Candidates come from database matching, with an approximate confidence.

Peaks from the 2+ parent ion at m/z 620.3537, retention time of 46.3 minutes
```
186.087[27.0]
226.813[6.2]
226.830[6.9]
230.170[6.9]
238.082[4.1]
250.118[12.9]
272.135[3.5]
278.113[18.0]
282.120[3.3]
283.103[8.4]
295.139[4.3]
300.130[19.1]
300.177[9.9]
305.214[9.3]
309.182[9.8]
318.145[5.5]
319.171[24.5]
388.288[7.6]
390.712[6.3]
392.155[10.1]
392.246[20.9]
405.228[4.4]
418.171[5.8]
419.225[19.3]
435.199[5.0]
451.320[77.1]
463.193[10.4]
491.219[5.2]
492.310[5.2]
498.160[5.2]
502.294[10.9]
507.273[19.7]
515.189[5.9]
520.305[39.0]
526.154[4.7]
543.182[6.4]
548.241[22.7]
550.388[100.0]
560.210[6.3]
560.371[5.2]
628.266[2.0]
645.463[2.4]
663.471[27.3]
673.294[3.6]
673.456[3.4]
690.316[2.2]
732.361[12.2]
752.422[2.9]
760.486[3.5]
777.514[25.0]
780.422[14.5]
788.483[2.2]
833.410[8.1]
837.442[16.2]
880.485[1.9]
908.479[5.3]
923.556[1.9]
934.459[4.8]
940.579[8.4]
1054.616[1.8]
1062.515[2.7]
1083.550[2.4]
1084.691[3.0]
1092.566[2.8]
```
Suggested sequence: NANYNIVK(+304.21)
Probability correct: 0.99
Molecular formula: C49[13C]7H91N13[15N]2O16 | Share of listed intensity explained: 52% | Backbone bonds with an ion: 6 of 7 | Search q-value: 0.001 | Protein: Peptide methionine sulfoxide reductase MsrA (msrA, Q6MP12) | Species: Bdellovibrio bacteriovorus | Measured neutral mass: 1238.693 Da | Residues the ladder does not order: N1-A2
Explained peaks:
550.388 → y2
451.320 → y1
663.471 → y3
186.087 → b2
777.514 → y4
300.130 → b3
278.113 → int(NY)
250.118 → int(NY-CO)
463.193 → b4
392.155 → int(NYN)
305.214 → tag ion
940.579 → y5
283.103 → b3-NH3
560.210 → b5-NH3
435.199 → a4
673.294 → b6-NH3
272.135 → a3
760.486 → y4-NH3
282.120 → b3-H2O
645.463 → y3-H2O
690.316 → b6
923.556 → y5-NH3
1054.616 → y6

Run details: Enzyme used for proteolysis: trypsin. Instrument of acquisition: Orbitrap Fusion Lumos.